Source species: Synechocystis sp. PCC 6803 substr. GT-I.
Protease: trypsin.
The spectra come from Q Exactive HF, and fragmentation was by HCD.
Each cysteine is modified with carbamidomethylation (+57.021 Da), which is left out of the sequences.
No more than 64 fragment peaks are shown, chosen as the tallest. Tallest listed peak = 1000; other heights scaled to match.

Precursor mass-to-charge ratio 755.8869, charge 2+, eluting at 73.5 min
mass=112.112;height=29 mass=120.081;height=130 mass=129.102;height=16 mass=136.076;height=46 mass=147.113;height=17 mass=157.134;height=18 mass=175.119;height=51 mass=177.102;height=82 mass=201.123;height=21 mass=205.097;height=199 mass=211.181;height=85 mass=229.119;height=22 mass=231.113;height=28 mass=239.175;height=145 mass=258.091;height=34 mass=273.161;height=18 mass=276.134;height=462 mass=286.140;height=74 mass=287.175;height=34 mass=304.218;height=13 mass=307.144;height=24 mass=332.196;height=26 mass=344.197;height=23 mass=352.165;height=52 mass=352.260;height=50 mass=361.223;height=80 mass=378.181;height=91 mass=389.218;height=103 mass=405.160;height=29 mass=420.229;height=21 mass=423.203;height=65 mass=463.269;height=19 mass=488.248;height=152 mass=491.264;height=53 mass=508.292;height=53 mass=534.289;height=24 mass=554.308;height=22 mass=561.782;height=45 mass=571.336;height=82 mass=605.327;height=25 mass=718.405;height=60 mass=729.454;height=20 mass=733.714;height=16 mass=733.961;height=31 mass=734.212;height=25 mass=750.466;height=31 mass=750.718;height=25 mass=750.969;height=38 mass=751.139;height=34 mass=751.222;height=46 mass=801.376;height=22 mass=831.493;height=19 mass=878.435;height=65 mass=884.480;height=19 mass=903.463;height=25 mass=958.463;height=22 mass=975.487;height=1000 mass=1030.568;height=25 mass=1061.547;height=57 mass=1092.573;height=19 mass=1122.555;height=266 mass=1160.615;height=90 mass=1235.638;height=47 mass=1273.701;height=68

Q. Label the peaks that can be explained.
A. 120.081 (immonium F) | 175.119 (y1) | 177.102 (a2) | 205.097 (b2) | 258.091 (internal PC) | 276.134 (b3) | 332.196 (internal FAL) | 361.223 (a4) | 389.218 (b4) | 405.160 (internal FPC) | 488.248 (y7++) | 554.308 (y4-NH3) | 561.782 (y8++) | 571.336 (y4) | 718.405 (y5) | 801.376 (internal PCFPWL) | 878.435 (y6) | 958.463 (y7-NH3) | 975.487 (y7) | 1122.555 (y8) | 1235.638 (y9)

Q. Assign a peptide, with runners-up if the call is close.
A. GFALFPCFPWLR
Confidence: confident